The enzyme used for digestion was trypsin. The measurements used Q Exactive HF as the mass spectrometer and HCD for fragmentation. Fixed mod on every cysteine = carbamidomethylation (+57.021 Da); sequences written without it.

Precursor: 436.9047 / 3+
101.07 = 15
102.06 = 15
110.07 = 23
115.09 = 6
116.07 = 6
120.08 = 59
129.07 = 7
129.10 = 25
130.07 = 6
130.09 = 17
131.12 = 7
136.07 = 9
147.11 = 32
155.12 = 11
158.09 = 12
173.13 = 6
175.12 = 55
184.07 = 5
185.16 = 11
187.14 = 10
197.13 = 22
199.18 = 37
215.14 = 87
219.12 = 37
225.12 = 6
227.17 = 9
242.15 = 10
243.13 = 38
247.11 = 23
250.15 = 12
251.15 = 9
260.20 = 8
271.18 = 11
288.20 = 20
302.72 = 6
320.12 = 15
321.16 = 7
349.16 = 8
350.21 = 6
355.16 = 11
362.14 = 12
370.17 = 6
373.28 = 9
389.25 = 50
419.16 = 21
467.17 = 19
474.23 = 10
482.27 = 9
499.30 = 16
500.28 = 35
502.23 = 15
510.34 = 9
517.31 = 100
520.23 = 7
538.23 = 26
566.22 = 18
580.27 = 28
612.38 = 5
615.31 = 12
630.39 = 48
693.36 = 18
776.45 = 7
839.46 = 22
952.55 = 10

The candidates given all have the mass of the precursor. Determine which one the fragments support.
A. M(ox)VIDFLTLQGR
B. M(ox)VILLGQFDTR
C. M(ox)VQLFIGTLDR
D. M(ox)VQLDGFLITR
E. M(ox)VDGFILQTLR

Option E: M(ox)VDGFILQTLR. b and y ions matched to peaks: 2 for A, 2 for B, 2 for C, 3 for D and 9 for E.

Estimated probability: 99%
What each peak is:
ion	m/z
y4	517.31
int TL	215.14
immonium F	120.08
y1	175.12
y3	389.25
y5	630.39
int IL-CO	199.18
a2	219.12
y4-NH3	500.28
a5	538.23
b2	247.11
int TL-H2O	197.13
b4	419.16
y2	288.20
b5	566.22
y4-H2O	499.30
b5-CH4SO	502.23
int DGF	320.12
immonium Q	101.07
y4-H2O++	250.15
b3	362.14
y1-NH3	158.09
b6-CH4SO	615.31
b4-CH4SO	355.16
y2-NH3	271.18
int TL-CO	187.14
int LQ	242.15
int IL	227.17
y5-H2O	612.38